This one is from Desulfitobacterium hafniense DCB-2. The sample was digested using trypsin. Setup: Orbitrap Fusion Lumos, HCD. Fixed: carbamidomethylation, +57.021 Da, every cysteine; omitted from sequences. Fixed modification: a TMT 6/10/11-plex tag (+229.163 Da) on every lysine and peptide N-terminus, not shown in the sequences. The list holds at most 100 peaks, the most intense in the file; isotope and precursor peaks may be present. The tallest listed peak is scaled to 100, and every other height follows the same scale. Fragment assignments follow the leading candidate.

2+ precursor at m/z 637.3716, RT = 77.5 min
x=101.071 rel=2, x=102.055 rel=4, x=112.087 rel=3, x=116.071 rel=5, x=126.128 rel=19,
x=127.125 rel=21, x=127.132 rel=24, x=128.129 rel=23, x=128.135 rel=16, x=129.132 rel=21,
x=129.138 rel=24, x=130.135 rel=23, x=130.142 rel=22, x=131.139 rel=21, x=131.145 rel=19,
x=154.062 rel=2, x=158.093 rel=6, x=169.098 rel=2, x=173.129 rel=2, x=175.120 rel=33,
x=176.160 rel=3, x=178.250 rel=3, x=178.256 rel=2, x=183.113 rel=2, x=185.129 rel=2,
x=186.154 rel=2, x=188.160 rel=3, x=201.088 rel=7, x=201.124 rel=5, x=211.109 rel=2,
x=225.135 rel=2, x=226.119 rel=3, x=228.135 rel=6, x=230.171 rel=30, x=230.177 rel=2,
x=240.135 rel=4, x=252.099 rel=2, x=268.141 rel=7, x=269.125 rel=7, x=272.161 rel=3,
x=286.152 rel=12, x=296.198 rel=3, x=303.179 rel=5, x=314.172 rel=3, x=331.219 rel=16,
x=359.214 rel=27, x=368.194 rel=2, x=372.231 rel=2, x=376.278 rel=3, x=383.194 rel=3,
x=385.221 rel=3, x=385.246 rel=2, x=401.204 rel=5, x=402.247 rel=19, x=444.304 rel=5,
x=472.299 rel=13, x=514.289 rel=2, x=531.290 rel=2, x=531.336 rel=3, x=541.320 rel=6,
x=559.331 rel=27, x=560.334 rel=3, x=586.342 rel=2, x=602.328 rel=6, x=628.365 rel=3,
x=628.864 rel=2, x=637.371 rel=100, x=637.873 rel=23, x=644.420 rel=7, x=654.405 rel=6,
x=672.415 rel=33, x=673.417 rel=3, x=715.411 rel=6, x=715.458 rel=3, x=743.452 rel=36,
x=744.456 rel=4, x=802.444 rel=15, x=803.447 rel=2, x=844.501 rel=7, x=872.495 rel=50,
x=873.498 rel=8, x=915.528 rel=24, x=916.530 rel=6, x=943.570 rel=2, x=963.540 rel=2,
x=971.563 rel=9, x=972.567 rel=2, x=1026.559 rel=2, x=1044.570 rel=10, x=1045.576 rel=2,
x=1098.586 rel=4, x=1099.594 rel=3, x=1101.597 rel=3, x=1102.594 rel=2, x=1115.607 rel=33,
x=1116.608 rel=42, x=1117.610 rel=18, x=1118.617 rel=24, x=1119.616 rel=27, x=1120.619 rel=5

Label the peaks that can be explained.
175.12	y1 +R
303.18	y2 +Q
402.25	y3 +V
531.29	y4 +E
602.33	y5 +A
715.41	y6 +L
802.44	y7 +S
915.53	y8 +L
359.21	b1 +E
472.30	b2 +L
559.33	b3 +S
672.42	b4 +L
743.45	b5 +A
872.50	b6 +E
971.56	b7 +V
158.09	y1-NH3
286.15	y2-NH3
385.22	y3-NH3
541.32	b3-H2O
654.41	b4-H2O
331.22	a1
444.30	a2
531.34	a3
644.42	a4
715.46	a5
844.50	a6
943.57	a7
628.37	prec-H2O^2+
637.37	prec^2+
173.13	LS-CO internal
183.11	LS-H2O internal
185.13	LA internal
201.09	AE internal
201.12	LS internal
228.14	VQ internal
272.16	SLA internal
314.17	LAE internal
385.25	LSLA internal
401.20	SLAE internal
101.07	imm(Q)
102.06	imm(E)
112.09	imm(R-NH3)
230.17	whole tag
126.13	reporter
127.13	reporter
127.13	reporter
128.13	reporter
128.14	reporter
129.13	reporter
129.14	reporter
130.14	reporter
130.14	reporter
131.14	reporter
131.15	reporter
560.33	b3 iso1
628.86	prec-H2O^2+ iso1
637.87	prec^2+ iso1
673.42	b4 iso1
744.46	b5 iso1
803.45	y7 iso1
873.50	b6 iso1
916.53	y8 iso1
972.57	b7 iso1

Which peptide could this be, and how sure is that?
ELSLAEVQR
Conf.: near certain
Alternative assignments: none found

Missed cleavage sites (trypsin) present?
Missed sites: 0.

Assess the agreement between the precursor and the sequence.
The theoretical m/z is 637.3693, which gives an error of +3.6 ppm.